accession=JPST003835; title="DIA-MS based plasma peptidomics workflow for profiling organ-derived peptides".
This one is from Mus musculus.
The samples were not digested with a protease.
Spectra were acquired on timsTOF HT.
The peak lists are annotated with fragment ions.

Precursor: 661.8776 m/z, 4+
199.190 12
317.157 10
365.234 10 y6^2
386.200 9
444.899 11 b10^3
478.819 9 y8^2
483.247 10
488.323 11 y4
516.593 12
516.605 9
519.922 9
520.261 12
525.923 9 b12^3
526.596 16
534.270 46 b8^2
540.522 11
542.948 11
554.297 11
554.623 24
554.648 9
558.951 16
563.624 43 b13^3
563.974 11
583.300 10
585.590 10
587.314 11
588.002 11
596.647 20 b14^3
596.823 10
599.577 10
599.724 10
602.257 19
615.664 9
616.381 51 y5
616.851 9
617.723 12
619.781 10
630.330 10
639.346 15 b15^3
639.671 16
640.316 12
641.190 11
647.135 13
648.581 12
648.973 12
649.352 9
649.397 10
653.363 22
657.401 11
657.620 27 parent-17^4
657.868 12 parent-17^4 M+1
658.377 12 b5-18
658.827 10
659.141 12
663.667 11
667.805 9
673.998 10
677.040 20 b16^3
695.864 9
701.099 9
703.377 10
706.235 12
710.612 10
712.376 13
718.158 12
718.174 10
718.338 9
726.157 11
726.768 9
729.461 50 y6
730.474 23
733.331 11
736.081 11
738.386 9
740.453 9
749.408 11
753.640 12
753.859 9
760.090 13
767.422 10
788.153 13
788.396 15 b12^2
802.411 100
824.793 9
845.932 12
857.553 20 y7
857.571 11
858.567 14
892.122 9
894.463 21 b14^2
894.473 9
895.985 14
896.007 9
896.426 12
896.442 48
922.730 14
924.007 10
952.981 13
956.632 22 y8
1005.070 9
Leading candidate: SRLRYFEDHKNEIVKIQSLLR
Confidence: 90%
Mods: none | Calculated monoisotopic mass: 2643.4609 Da | Matched intensity: 29% | Source protein: Ras GTPase-activating-like protein IQGAP2 (Iqgap2, Q3UQ44) | Protein positions: 742-762 | Observed mass: 2643.481 Da | Order not fixed by the main ion series: S1-D8, H9-K10, N11-E12, S18-R21